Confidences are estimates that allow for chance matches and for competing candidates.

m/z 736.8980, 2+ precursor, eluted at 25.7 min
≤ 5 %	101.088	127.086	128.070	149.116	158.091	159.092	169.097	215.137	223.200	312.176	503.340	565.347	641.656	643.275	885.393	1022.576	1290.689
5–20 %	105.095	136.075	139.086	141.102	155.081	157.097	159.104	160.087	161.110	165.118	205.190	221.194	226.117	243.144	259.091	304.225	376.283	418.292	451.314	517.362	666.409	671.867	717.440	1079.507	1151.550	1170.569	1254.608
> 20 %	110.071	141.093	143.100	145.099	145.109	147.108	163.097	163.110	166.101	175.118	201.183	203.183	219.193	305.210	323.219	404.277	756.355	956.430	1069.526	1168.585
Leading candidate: [+304.2054]-VIAEIGC[+57.0215]NHR
Match confidence: 0.99
Modifications: an iTRAQ 8-plex tag on the N-terminus and carbamidomethylation on C7 | Molecular formula: C55[13C]7H105N20[15N]O18S | Calculated mass: 1471.7872 Da | Intensity explained: 31% | Bonds covered: 7 of 9 | Order not fixed by the main ion series: G6-N8
Annotated peaks:
* 110.07 = imm H
* 158.09 = y1-NH3
* 175.12 = y1
* 305.21 = tag ion
* 312.18 = y2
* 376.28 = a1
* 404.28 = b1
* 517.36 = b2
* 643.28 = y5
* 717.44 = b4
* 756.36 = y6
* 885.39 = y7
* 956.43 = y8
* 1069.53 = y9

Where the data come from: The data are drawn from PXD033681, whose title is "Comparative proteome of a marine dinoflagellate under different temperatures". The analysed material came from Prorocentrum donghaiense. Sample details: material: cells; medium: K medium in filtered seawater (30 psu); itraq mix: 19, 22, 25 and 28 °C, two biological replicates each. The digestion used trypsin. Instrument: Q Exactive, HCD.